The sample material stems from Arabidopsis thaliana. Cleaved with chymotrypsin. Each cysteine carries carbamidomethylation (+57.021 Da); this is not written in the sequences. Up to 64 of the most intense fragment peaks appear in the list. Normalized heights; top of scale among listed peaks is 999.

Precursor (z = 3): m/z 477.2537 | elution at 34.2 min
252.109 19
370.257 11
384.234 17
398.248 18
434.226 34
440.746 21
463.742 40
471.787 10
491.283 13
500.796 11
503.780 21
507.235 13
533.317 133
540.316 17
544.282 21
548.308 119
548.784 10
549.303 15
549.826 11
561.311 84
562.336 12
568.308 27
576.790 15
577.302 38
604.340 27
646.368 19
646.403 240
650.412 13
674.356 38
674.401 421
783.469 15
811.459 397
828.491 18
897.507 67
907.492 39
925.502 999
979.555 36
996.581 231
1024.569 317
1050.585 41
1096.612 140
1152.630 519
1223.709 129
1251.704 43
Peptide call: RGLAYIHNVAGVC
Posterior probability: 0.99
Other contenders: none
Modified residues: only the fixed ones
Error: +6.8 ppm
Peptide ends: one end was not made by the enzyme
Peaks accounted for:
- 252.109: HN internal
- 370.257: a4
- 398.248: b4
- 503.780: b9-18(2+)
- 533.317: a5
- 548.308: b10(2+)
- 561.311: b5
- 568.308: b11-17(2+)
- 646.403: a6
- 674.401: b6
- 783.469: a7
- 811.459: b7
- 897.507: a8
- 907.492: b8-18
- 925.502: b8
- 996.581: a9
- 1024.569: b9
- 1152.630: b11
- 1223.709: a12
- 1251.704: b12